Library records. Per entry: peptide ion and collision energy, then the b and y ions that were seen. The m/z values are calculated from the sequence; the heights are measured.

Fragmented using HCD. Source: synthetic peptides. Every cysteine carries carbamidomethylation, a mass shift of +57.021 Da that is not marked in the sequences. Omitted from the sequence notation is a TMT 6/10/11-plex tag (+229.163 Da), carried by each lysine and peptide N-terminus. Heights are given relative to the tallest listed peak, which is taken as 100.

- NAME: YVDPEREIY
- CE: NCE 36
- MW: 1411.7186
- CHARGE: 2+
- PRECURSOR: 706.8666
- 182.081   2% y1
- 393.234   11% b1
- 492.302   8% b2
- 559.788   4% b7++
- 580.309   9% y4
- 607.329   80% b3
- 616.330   2% b8++
- 704.382   2% b4
- 709.352   1% y5
- 806.404   100% y6
- 833.424   6% b5
- 921.431   2% y7
- 1020.500   3% y8

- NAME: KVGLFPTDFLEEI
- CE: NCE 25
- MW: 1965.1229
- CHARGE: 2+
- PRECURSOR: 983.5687
- 132.102   3% y1
- 261.145   2% y2
- 390.187   3% y3
- 503.271   2% y4
- 550.865   1% b6++
- 587.428   5% b1
- 601.389   3% b7++
- 650.340   2% y5
- 658.903   58% b8++
- 686.497   5% b2
- 732.437   33% b9++
- 743.518   2% b3
- 788.979   51% b10++
- 853.500   84% b11++
- 856.602   10% b4
- 918.021   100% b12++
- 963.467   18% y8
- 1003.670   29% b5
- 1110.535   5% y9
- 1201.771   3% b7
- 1280.641   1% y11
- 1316.798   6% b8
- 1379.709   1% y12
- 1463.866   4% b9
- 1576.950   3% b10
- 1705.993   1% b11

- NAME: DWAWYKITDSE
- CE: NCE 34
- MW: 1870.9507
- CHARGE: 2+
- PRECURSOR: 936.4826
- 148.060   2% y1
- 235.092   4% y2
- 345.197   100% b1
- 451.167   1% y4
- 531.276   35% b2
- 602.314   53% b3
- 654.861   64% b6++
- 711.403   28% b7++
- 761.927   15% b8++
- 764.388   1% y10++
- 788.393   27% b4
- 819.440   90% b9++
- 862.956   9% b10++
- 921.509   15% y6
- 951.456   16% b5
- 1084.572   13% y7
- 1270.652   11% y8
- 1308.714   1% b6
- 1341.689   7% y9
- 1527.768   6% y10

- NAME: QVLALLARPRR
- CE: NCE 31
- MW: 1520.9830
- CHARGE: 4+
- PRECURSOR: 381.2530
- 175.119   33% y1
- 256.837   1% y6+++
- 294.531   6% y7+++
- 318.210   6% y8+++
- 328.209   6% y5++
- 355.905   1% y9+++
- 358.229   92% b1
- 384.751   25% y6++
- 428.273   4% y3
- 441.293   34% y7++
- 457.297   100% b2
- 476.812   81% y8++
- 533.354   15% y9++
- 570.381   21% b3
- 582.888   1% y10++
- 641.418   13% b4
- 754.502   2% b5

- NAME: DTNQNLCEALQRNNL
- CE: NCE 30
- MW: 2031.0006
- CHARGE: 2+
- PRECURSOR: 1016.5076
- 132.102   5% y1
- 345.197   100% b1
- 446.245   22% b2
- 516.289   18% y4
- 560.288   26% b3
- 644.347   26% y5
- 688.346   32% b4
- 757.432   20% y6
- 802.389   46% b5
- 828.469   50% y7
- 836.917   41% b12++
- 893.939   38% b13++
- 915.473   38% b6
- 950.960   70% b14++
- 957.511   18% y8
- 1075.504   18% b7
- 1117.542   31% y9
- 1204.547   35% b8
- 1230.626   21% y10
- 1275.584   30% b9
- 1344.669   23% y11
- 1388.668   15% b10
- 1472.727   10% y12
- 1516.726   8% b11
- 1586.770   12% y13
- 1687.818   28% y14

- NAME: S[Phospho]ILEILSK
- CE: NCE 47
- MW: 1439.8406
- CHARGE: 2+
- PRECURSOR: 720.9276
- 376.276   80% y1
- 397.169   50% b1
- 463.308   100% y2
- 510.253   2% b2
- 576.392   62% y3
- 623.337   7% b3
- 689.476   27% y4
- 752.379   7% b4
- 818.518   18% y5
- 865.463   1% b5
- 931.603   12% y6
- 1044.687   3% y7

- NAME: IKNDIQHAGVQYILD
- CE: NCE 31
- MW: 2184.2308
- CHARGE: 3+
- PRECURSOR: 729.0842
- 247.129   53% y2
- 465.295   33% b4++
- 521.837   7% b5++
- 585.866   40% b6++
- 654.395   60% b7++
- 689.914   47% b8++
- 718.425   53% b9++
- 767.959   80% b10++
- 831.988   100% b11++
- 913.520   73% b12++
- 970.062   20% b13++

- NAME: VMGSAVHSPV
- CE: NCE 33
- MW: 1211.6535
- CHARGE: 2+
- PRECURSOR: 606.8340
- 215.139   62% y2
- 302.171   23% y3
- 329.239   5% b1
- 439.230   6% y4
- 456.252   72% b7++
- 460.279   4% b2
- 499.768   84% b8++
- 517.301   2% b3
- 548.295   8% b9++
- 604.333   6% b4
- 675.370   42% b5
- 774.438   100% b6
- 911.497   23% b7
- 998.529   20% b8

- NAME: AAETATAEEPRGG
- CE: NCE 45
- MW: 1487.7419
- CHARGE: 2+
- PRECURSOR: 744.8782
- 289.162   5% y3
- 301.207   36% b1
- 358.172   2% y7++
- 372.244   21% b2
- 386.215   100% y4
- 501.287   32% b3
- 515.257   9% y5
- 602.335   23% b4
- 673.372   21% b5
- 715.337   4% y7
- 774.419   15% b6
- 845.457   8% b7
- 887.422   4% y9
- 974.499   8% b8
- 988.469   6% y10
- 1188.549   3% y12

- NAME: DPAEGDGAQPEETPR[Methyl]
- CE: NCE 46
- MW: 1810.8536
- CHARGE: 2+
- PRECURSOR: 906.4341
- 189.135   22% y1
- 286.187   19% y2
- 345.197   100% b1
- 387.235   9% y3
- 442.250   11% b2
- 513.287   18% b3
- 516.278   7% y4
- 642.330   12% b4
- 699.351   3% b5
- 742.373   7% y6
- 814.378   14% b6
- 871.399   12% b7
- 941.469   1% y8
- 942.437   7% b8
- 998.490   8% y9
- 1070.495   4% b9
- 1170.539   1% y11
- 1467.671   3% y14

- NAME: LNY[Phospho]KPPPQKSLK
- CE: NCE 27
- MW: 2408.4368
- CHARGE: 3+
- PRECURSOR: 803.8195
- 343.254   21% b1
- 376.276   19% y1
- 457.297   4% b2
- 467.328   14% y4++
- 489.360   4% y2
- 529.296   32% b4++
- 576.392   13% y3
- 577.822   15% b5++
- 579.884   9% y6++
- 626.349   9% b6++
- 628.411   21% y7++
- 674.875   3% b7++
- 676.937   100% y8++
- 700.327   3% b3
- 738.904   8% b8++
- 855.566   7% y9++
- 917.533   13% b9++
- 933.650   5% y4
- 977.081   6% y10++
- 1017.591   7% b11++
- 1034.102   16% y11++
- 1057.585   22% b4
- 1158.761   6% y6
- 1255.814   3% y7
- 1352.867   7% y8

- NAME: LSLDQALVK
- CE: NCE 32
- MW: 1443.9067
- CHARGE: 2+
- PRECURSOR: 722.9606
- 343.254   46% b1
- 376.276   69% y1
- 430.286   26% b2
- 475.344   35% y2
- 543.370   18% b3
- 588.428   24% y3
- 658.397   100% b4
- 786.456   24% b5
- 787.524   64% y5
- 857.493   35% b6
- 902.551   27% y6
- 970.577   43% b7
- 1015.635   12% y7
- 1069.646   38% b8
- 1102.667   51% y8